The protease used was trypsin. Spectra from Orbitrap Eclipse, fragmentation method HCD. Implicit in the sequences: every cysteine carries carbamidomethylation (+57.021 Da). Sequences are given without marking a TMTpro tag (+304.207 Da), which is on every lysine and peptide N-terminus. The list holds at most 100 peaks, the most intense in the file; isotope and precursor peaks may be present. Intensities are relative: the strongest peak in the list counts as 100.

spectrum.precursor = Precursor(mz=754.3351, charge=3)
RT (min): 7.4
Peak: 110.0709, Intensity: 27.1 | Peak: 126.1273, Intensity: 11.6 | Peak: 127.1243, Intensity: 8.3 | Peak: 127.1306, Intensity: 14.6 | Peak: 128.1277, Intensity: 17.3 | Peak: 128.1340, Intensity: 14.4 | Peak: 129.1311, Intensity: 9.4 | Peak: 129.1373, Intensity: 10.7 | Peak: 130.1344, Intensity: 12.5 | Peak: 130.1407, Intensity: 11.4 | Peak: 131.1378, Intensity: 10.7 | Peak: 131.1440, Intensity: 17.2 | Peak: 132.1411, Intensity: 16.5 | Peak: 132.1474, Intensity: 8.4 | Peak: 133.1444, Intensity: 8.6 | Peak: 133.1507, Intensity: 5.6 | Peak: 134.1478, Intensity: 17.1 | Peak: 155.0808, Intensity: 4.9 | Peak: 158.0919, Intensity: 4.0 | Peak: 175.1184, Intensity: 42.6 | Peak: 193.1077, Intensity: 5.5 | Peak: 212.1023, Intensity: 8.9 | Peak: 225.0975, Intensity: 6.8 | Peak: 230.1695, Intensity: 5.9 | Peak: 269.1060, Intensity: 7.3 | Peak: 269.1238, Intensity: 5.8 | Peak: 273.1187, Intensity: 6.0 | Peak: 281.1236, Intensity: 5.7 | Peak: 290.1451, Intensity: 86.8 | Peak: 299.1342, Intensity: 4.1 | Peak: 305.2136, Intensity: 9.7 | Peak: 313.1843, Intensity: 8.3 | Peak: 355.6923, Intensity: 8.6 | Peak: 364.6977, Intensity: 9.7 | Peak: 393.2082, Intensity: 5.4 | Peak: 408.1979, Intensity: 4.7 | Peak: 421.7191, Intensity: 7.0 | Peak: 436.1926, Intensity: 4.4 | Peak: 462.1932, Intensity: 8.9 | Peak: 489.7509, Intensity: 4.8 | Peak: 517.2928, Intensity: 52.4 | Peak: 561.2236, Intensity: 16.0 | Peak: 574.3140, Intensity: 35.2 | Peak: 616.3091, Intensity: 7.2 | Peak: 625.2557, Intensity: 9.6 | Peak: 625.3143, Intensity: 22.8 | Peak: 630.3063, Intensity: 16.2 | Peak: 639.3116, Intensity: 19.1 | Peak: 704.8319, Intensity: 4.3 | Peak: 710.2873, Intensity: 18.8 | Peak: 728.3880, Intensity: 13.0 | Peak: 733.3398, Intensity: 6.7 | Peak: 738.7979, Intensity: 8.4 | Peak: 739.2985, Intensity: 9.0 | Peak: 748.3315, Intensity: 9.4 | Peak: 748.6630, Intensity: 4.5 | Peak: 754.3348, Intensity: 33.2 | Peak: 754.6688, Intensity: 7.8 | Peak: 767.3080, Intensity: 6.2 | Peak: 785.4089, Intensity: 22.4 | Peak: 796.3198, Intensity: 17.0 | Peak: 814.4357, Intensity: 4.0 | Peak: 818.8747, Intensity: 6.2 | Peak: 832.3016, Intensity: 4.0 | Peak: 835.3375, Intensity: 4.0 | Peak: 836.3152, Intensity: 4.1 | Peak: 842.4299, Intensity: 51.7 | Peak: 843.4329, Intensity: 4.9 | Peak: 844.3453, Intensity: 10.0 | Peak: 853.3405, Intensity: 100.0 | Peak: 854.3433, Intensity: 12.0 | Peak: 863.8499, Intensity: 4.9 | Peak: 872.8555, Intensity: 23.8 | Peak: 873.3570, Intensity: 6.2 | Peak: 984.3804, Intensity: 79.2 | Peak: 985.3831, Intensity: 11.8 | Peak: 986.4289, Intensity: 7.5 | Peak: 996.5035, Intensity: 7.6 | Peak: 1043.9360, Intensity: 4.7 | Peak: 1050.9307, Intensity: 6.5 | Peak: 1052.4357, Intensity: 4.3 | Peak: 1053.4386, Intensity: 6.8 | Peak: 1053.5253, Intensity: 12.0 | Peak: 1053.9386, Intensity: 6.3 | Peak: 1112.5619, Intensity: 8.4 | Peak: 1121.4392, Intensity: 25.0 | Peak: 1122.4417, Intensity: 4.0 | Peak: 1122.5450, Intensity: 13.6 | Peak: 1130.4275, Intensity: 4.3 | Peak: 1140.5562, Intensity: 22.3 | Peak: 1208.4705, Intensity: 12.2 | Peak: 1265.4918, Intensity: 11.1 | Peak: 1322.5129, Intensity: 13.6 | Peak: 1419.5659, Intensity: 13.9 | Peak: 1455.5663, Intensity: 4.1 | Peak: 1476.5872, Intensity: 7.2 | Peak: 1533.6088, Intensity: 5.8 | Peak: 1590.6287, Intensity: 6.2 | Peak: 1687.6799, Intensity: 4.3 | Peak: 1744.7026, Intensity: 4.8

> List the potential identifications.
PDGPGGGPGGSHMGGNYGDDR - 99%

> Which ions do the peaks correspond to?
110.0709 is immonium H | 126.1273 is reporter ion | 127.1243 is reporter ion | 127.1306 is reporter ion | 128.1277 is reporter ion | 128.1340 is reporter ion | 129.1311 is reporter ion | 129.1373 is reporter ion | 130.1344 is reporter ion | 130.1407 is reporter ion | 131.1378 is reporter ion | 131.1440 is reporter ion | 132.1411 is reporter ion | 132.1474 is reporter ion | 133.1444 is reporter ion | 133.1507 is reporter ion | 134.1478 is reporter ion | 155.0808 is int. GP | 158.0919 is y1-NH3 | 175.1184 is y1 | 212.1023 is int. GPG | 225.0975 is int. SH | 269.1060 is int. HM | 269.1238 is int. GPGG | 273.1187 is y2-NH3 | 290.1451 is y2 | 299.1342 is int. PGGS | 305.2136 is whole tag | 436.1926 is int. PGGSH | 462.1932 is y4 | 517.2928 is b2 | 561.2236 is y10^2+ | 574.3140 is b3 | 625.2557 is y5 | 630.3063 is b12-H2O^2+ | 639.3116 is b12^2+ | 704.8319 is b13^2+ | 710.2873 is y14^2+ | 728.3880 is b5 | 733.3398 is b14^2+ | 738.7979 is y15^2+ | 739.2985 is y6 | 748.3315 is parent-H2O^3+ | 748.6630 is parent-H2O^3+ isotope | 754.3348 is parent^3+ | 754.6688 is parent^3+ isotope | 767.3080 is y16^2+ | 785.4089 is b6 | 796.3198 is y7 | 814.4357 is a7 | 818.8747 is b16^2+ | 835.3375 is y8-H2O | 836.3152 is y8-NH3 | 842.4299 is b7 | 843.4329 is b7 isotope | 844.3453 is y18^2+ | 853.3405 is y8 | 854.3433 is y8 isotope | 863.8499 is y19-H2O^2+ | 872.8555 is y19^2+ | 873.3570 is y19^2+ isotope | 984.3804 is y9 | 985.3831 is y9 isotope | 986.4289 is b19^2+ | 996.5035 is b9 | 1043.9360 is b20^2+ | 1053.5253 is b10 | 1112.5619 is a11 | 1121.4392 is y10 | 1122.4417 is y10 isotope | 1122.5450 is b11-H2O | 1140.5562 is b11 | 1208.4705 is y11 | 1265.4918 is y12 | 1322.5129 is y13 | 1419.5659 is y14 | 1476.5872 is y15 | 1533.6088 is y16 | 1590.6287 is y17 | 1687.6799 is y18 | 1744.7026 is y19